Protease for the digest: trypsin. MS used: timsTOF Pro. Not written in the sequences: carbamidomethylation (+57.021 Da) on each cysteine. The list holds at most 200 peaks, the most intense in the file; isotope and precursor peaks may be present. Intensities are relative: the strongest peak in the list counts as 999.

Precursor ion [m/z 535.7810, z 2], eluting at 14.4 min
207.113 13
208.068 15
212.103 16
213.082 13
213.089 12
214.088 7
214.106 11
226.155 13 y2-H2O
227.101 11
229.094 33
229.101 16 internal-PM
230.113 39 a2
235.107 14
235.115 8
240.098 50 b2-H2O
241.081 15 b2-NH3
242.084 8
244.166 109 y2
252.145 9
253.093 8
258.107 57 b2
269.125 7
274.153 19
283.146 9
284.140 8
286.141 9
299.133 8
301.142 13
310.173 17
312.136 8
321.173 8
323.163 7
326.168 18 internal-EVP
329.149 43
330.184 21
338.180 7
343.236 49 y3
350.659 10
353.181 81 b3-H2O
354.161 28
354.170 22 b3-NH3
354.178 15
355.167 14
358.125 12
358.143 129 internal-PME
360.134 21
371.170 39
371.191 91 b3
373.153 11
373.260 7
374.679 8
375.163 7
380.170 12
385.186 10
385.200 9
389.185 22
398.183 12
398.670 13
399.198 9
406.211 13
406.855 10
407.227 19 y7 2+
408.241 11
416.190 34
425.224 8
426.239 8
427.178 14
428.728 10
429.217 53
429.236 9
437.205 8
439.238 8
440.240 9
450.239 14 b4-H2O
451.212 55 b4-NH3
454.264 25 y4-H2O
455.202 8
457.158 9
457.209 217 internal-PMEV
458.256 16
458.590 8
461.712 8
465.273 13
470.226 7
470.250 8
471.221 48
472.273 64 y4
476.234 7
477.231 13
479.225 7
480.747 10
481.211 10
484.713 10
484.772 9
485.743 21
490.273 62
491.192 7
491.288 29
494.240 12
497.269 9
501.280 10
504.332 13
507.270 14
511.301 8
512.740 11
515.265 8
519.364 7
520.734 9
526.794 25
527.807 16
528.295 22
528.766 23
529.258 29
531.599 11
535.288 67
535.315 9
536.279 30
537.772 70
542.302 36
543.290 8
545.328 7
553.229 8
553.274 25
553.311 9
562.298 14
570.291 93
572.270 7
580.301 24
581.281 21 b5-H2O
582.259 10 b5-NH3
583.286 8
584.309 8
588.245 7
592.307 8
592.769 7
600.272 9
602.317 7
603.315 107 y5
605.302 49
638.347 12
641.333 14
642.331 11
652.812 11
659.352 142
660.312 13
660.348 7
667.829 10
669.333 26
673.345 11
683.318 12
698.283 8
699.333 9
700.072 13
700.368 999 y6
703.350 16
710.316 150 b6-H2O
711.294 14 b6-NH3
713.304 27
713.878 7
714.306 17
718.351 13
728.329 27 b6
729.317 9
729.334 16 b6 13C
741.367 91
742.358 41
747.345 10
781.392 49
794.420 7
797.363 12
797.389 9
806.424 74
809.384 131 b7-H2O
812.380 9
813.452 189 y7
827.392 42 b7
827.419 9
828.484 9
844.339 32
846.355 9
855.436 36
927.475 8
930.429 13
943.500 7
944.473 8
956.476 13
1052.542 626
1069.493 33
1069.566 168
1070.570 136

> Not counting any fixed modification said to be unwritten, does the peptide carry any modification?
No, there is none to report.

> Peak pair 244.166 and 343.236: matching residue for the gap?
The spacing of 99.070 matches valine (V), whose residue mass is 99.068.

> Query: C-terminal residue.
K, lysine.

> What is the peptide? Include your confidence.
QELPMEVPK (99%)

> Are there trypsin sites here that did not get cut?
None were missed.